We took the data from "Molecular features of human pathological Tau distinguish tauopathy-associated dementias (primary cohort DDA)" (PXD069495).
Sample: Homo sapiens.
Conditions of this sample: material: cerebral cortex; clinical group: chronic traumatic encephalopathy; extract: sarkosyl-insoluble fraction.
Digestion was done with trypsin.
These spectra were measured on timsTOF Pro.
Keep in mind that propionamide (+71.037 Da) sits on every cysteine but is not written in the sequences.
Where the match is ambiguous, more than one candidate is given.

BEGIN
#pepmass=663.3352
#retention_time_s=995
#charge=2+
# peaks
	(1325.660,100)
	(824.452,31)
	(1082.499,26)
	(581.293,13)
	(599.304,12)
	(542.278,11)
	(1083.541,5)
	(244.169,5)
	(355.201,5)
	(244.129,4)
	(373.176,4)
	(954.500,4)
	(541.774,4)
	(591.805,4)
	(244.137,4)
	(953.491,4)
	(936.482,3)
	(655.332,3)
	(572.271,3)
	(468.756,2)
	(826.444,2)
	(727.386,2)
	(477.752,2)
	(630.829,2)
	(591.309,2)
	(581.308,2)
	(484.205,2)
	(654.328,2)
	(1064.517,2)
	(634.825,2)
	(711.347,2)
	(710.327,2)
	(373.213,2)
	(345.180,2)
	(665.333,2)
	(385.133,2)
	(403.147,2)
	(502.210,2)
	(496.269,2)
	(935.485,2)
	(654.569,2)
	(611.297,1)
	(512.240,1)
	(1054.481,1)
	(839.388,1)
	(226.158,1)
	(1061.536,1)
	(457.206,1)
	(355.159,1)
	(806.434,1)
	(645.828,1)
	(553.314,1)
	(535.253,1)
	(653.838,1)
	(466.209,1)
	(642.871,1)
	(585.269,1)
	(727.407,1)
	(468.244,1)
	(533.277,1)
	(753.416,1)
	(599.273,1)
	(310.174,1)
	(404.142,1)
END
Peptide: GSVEEPKPEEPK
Est. probability: 0.99
Explained intensity: 76%
Bond coverage: 9 of 11
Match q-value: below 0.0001
Protein: A-kinase anchor protein 12 (AKAP12, Q02952)
Location: 659-670
Precursor neutral mass: 1324.656 Da
Annotation:
m/z 226.158: y2-H2O
m/z 244.129: b3
m/z 244.169: y2
m/z 345.180: a4
m/z 355.159: b4-H2O
m/z 355.201: y3-H2O
m/z 373.176: b4
m/z 373.213: y3
m/z 468.244: y8-H2O++
m/z 484.205: b5-H2O
m/z 502.210: b5
m/z 541.774: y9++
m/z 581.293: y5-H2O
m/z 591.309: y10++
m/z 599.273: b6
m/z 599.304: y5
m/z 634.825: y11++
m/z 654.328: prec-H2O++
m/z 710.327: b7-NH3
m/z 727.407: y6
m/z 806.434: y7-H2O
m/z 824.452: y7
m/z 935.485: y8-H2O
m/z 936.482: y8-NH3
m/z 953.491: y8
m/z 954.500: y8 isotope
m/z 1064.517: y9-H2O
m/z 1082.499: b10
m/z 1325.660: prec